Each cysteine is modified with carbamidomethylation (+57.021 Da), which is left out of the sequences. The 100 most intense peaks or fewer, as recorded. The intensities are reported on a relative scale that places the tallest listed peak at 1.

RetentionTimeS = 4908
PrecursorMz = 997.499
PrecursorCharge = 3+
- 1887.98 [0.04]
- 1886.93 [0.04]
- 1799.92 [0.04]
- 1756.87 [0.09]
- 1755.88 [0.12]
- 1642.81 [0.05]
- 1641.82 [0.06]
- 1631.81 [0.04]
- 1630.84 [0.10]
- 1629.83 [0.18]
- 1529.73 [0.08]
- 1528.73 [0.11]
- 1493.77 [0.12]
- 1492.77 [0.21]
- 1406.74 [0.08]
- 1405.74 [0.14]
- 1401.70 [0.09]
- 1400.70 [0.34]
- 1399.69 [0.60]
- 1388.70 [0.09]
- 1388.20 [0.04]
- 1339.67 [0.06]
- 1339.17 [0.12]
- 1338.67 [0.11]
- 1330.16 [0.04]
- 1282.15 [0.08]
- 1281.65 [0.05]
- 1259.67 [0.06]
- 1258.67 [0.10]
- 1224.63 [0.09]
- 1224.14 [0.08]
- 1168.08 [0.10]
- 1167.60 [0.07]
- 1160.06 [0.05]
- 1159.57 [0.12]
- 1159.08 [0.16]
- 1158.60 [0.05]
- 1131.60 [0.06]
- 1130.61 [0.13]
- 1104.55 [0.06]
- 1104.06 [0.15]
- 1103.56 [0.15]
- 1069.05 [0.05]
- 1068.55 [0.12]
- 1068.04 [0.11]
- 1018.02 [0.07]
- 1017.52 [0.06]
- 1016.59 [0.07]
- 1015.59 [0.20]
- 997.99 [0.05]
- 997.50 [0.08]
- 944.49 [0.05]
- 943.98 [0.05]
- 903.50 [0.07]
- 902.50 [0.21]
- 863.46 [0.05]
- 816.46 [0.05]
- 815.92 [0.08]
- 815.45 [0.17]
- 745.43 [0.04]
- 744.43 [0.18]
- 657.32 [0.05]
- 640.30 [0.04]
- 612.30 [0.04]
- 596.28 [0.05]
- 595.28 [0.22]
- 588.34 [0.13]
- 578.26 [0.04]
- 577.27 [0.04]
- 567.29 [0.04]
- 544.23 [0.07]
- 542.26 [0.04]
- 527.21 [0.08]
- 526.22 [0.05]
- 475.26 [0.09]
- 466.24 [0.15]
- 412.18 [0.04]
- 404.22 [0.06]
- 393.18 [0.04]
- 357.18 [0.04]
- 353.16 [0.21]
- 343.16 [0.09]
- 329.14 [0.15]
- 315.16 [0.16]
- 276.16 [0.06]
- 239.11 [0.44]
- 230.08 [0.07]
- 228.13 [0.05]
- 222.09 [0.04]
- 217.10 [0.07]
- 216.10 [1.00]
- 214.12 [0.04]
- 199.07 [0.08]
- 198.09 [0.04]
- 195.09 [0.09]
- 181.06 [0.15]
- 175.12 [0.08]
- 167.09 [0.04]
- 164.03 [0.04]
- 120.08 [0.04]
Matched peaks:
- y1, 175.12
- y2, 276.16
- y3, 404.22
- y4, 475.26
- y5, 588.34
- y7, 744.43
- y9, 902.50
- y10, 1015.59
- y11, 1130.61
- y12, 1258.67
- y13, 1405.74
- y14, 1492.77
- y15, 1629.83
- y17, 1799.92
- y18^2, 943.98
- y19^2, 1017.52
- y20^2, 1068.04
- y21^2, 1103.56
- y22^2, 1167.60
- y23^2, 1224.14
- y24^2, 1281.65
- y25^2, 1338.67
- y26^2, 1388.20
- b2, 216.10
- b3, 315.16
- b5, 544.23
- b6, 657.32
- y13-17, 1388.70
- y22-17^2, 1159.08
- y25-17^2, 1330.16
- b2-18, 198.09
- b2-17, 199.07
- b4-17, 412.18
- b5-18, 526.22
- b5-17, 527.21
- b6-17, 640.30
- b27-18^2, 1399.69
- precursor^3, 997.50
- int(VN), 214.12
- int(QV), 228.13
- int(ND), 230.08
- int(VND), 329.14
- int(NDL), 343.16
- int(DLQ), 357.18
- imm(F), 120.08
- b2 isotope, 217.10
- y7 isotope, 745.43
- y9 isotope, 903.50
- y18^2 isotope, 944.49
- y10 isotope, 1016.59
- y19^2 isotope, 1018.02
- y20^2 isotope, 1068.55
- y20^2 2nd isotope, 1069.05
- y21^2 isotope, 1104.06
- y12 isotope, 1259.67
- y24^2 isotope, 1282.15
- y25^2 isotope, 1339.17
- y25^2 2nd isotope, 1339.67
- y13 isotope, 1406.74
- y14 isotope, 1493.77
- y15 isotope, 1630.84
Peptide call: SQVNDLQATFSGIHSFQDLSAGVLAQTR
Assignment confidence: confident
PTMs: none; Formula: C129H204N38O44; Monoisotopic mass: 2989.4894 Da; Bond coverage: 23 of 27; Protein match: Perilipin-3 (Plin3, Q9DBG5); Residues: 368-395; Species: Mus musculus; Order taken from the database: S1-Q2, G12-I13, S20-A21, G22-V23
Probably co-isolated: THNLEPYFESFINNLR, 2+, precursor 997.49. Ions: b2 239.11, b3 353.16, b4 466.24, b5 595.28, y12 1528.73, y13 1641.82

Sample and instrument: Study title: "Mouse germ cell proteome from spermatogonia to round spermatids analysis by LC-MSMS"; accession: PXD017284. Source organism: Mus musculus. Recorded for this sample: material: male germ cells; fraction: fraction 4. The proteins were cleaved with trypsin. Recorded with HCD fragmentation (instrument: Q Exactive HF).